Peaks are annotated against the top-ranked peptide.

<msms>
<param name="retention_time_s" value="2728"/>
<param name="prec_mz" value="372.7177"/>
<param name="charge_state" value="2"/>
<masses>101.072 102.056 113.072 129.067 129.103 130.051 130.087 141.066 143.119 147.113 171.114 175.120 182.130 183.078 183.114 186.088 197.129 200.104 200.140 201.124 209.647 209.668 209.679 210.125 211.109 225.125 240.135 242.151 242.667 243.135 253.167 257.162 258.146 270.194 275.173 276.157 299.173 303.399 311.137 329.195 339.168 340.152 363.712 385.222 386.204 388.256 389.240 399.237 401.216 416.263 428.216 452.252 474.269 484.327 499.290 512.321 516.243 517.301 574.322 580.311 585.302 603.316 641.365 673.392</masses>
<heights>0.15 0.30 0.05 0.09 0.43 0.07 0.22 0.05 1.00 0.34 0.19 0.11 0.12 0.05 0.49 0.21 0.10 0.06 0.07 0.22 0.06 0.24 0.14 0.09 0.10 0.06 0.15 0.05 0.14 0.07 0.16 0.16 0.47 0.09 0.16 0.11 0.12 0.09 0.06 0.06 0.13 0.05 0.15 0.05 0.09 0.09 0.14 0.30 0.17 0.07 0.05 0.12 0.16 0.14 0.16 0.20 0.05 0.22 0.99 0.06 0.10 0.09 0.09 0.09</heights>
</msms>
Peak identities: {"y1 +K": 147.113, "y2 +E": 276.157, "y3 +L": 389.240, "y4 +Q": 517.301, "y5 +G": 574.322, "y6 +V": 673.392, "b2 +AV": 171.114, "y1-H2O": 129.103, "y1-NH3": 130.087, "y2-H2O": 258.146, "y4-H2O": 499.290, "b3-H2O": 210.125, "b4-NH3": 339.168, "b5-NH3": 452.252, "b6-H2O": 580.311, "a2": 143.119, "a3": 200.140, "p-H2O 2+": 363.712, "internal GQ": 186.088, "internal LE-H2O": 225.125, "internal QL": 242.151, "internal LE": 243.135, "internal GQL": 299.173, "internal GQLE": 428.216, "imm(Q)": 101.072, "imm(E)": 102.056}
Likeliest peptide: AVGQLEK
Posterior probability: 99%
Also possible: n/a
Modified residues: none
Chemical formula: C32H57N9O11
Theoretical neutral mass: 743.4178 Da
Bond coverage: 6 of 6
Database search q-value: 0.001
Order not fixed by the main ion series: none

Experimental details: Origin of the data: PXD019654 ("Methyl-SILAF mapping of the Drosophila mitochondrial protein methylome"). The sample was taken from Drosophila melanogaster. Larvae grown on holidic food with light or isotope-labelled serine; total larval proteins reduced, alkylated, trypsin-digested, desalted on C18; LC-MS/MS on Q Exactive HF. Enzyme used for proteolysis: trypsin. MS2 fragmentation method: HCD.